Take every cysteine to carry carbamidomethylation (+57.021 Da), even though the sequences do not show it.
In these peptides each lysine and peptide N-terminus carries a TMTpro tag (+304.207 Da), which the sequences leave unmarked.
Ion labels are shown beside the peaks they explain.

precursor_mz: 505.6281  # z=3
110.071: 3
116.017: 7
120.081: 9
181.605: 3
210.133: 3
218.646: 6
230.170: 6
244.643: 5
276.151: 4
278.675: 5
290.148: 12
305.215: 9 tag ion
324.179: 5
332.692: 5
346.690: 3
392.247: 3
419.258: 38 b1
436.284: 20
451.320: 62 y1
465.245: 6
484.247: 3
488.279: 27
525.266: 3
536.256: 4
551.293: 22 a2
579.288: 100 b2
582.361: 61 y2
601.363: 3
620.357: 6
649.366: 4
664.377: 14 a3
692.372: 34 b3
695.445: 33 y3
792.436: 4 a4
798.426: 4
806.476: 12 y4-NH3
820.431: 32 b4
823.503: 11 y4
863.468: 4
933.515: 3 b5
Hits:
1) NCIQLMK, probability 99%
Molecular formula: C53[13C]14H117N13[15N]4O17S2 | Monoisotopic mass: 1513.8606 Da | Bond coverage: 6 of 6 | Source protein: Tripeptidyl-peptidase 2 (Tpp2, Q64514) | Stretches of unproven order: none

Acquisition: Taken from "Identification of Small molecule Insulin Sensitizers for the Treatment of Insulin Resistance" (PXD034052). Sampled organism(s): Mus musculus. Sample conditions: multiplex: pooled TMTpro-16plex channels of mixed experimental conditions. Enzymatic digestion was performed using trypsin. For these measurements the instrument was Orbitrap Eclipse and fragmentation was done by HCD.